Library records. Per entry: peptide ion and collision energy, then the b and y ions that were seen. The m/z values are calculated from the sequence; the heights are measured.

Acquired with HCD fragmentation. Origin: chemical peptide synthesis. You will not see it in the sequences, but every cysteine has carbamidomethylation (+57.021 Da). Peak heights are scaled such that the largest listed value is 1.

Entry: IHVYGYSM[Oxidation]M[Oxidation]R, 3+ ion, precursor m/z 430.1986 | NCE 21
175.119 | 0.038 "y1"
235.099 | 0.023 "y3^2+"
251.150 | 0.184 "b2"
278.615 | 0.495 "y4^2+"
322.154 | 0.191 "y2"
350.219 | 0.127 "b3"
360.146 | 0.114 "y5^2+"
410.703 | 0.085 "b7^2+"
469.190 | 0.339 "y3"
470.189 | 0.107 "y7^2+"
513.282 | 0.071 "b4"
556.222 | 1.000 "y4"
570.303 | 0.878 "b5"
719.285 | 0.027 "y5"
733.367 | 0.404 "b6"
820.399 | 0.025 "b7"

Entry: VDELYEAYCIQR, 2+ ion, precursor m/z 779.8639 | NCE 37
175.119 | 0.288 "y1"
215.103 | 1.000 "b2"
303.178 | 0.134 "y2"
344.145 | 0.700 "b3"
416.262 | 0.111 "y3"
457.229 | 0.069 "b4"
576.292 | 0.271 "y4"
620.293 | 0.004 "b5"
739.356 | 0.394 "y5"
810.393 | 0.716 "y6"
939.435 | 0.780 "y7"
1102.499 | 0.827 "y8"
1215.583 | 0.169 "y9"
1344.625 | 0.061 "y10"
1459.652 | 0.047 "y11"

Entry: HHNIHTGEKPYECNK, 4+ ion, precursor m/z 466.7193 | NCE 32
131.081 | 0.012 "y2^2+"
138.066 | 0.102 "b2^2+"
147.113 | 0.220 "y1"
195.088 | 0.064 "b3^2+"
251.630 | 0.062 "b4^2+"
261.156 | 0.179 "y2"
275.125 | 0.584 "b2"
320.159 | 0.325 "b5^2+"
370.683 | 0.170 "b6^2+"
384.528 | 0.080 "b10^3+"
389.168 | 0.294 "b3"
399.194 | 0.085 "b7^2+"
405.676 | 0.582 "y6^2+"
421.186 | 0.335 "y3"
438.883 | 0.041 "b11^3+"
454.875 | 0.159 "y11^3+"
463.715 | 0.290 "b8^2+"
469.724 | 0.109 "y7^2+"
481.897 | 0.059 "b12^3+"
502.252 | 0.860 "b4"
527.763 | 0.236 "b9^2+"
530.584 | 0.054 "y13^3+"
550.229 | 0.418 "y4"
562.756 | 0.183 "y9^2+"
573.255 | 0.132 "b14^3+"
576.270 | 0.388 "y14^3+"
613.280 | 0.551 "y10^2+"
639.311 | 0.107 "b5"
681.809 | 0.100 "y11^2+"
713.292 | 0.485 "y5"
722.342 | 0.066 "b12^2+"
738.351 | 0.024 "y12^2+"
795.372 | 0.045 "y13^2+"
802.357 | 0.016 "b13^2+"
810.345 | 1.000 "y6"
926.423 | 0.067 "b8"
938.440 | 0.075 "y7"
1054.518 | 0.013 "b9"
1124.504 | 0.048 "y9"
1225.552 | 0.015 "y10"

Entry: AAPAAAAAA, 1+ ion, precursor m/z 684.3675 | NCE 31
240.134 | 0.822 "b3"
311.171 | 0.939 "b4"
382.208 | 1.000 "b5"
453.246 | 0.822 "b6"
524.283 | 0.609 "b7"
542.293 | 0.322 "y7"
595.320 | 0.285 "b8"

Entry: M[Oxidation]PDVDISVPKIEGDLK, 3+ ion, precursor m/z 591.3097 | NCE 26
147.113 | 0.163 "y1"
245.095 | 0.144 "b2"
260.197 | 1.000 "y2"
432.245 | 0.031 "y4"
450.263 | 0.713 "y8^2+"
459.191 | 0.115 "b4"
499.798 | 0.105 "y9^2+"
543.314 | 0.225 "y10^2+"
561.288 | 0.059 "y5"
574.218 | 0.100 "b5"
599.856 | 0.337 "y11^2+"
657.369 | 0.373 "y12^2+"
670.842 | 0.022 "b12^2+"
674.372 | 0.180 "y6"
687.302 | 0.090 "b6"
706.903 | 0.138 "y13^2+"
756.866 | 0.494 "b14^2+"
764.417 | 0.378 "y14^2+"
774.334 | 0.125 "b7"
802.467 | 0.058 "y7"
812.943 | 0.498 "y15^2+"
873.402 | 0.091 "b8"
899.520 | 0.431 "y8"
1085.620 | 0.035 "y10"